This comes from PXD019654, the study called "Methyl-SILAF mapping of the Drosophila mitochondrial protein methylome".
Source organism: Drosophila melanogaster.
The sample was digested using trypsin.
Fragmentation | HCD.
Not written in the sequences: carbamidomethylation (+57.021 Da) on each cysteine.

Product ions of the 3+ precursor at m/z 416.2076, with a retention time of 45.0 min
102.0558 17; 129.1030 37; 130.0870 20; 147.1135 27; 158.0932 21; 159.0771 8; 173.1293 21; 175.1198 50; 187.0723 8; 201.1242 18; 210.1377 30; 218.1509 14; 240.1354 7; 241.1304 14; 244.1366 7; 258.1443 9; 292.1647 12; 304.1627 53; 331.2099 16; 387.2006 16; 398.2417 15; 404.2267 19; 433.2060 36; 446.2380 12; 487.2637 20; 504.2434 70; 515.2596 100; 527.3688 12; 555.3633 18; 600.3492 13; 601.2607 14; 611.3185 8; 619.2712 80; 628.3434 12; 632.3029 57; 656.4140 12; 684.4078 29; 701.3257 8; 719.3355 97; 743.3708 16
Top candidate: TREQLDAEER 99%
Modified residues: none; Calculated monoisotopic mass: 1245.5949 Da; Mass error: +4.8 ppm; Organism: Drosophila melanogaster
What each peak is:
102.0558 E immonium
158.0932 y1-NH3
159.0771 int(DA-CO)
175.1198 y1
187.0723 int(DA)
241.1304 b2-NH3
304.1627 y2
387.2006 b3
433.2060 y3
487.2637 a4
504.2434 y4
515.2596 b4
600.3492 a5
601.2607 y5-H2O
611.3185 b5-NH3
619.2712 y5
628.3434 b5
743.3708 b6
Probably co-isolated: ISGEDVGR (2+), giving b2 201.1242, b3 258.1443, y3 331.2099, y4 446.2380, y6 632.3029, y7 719.3355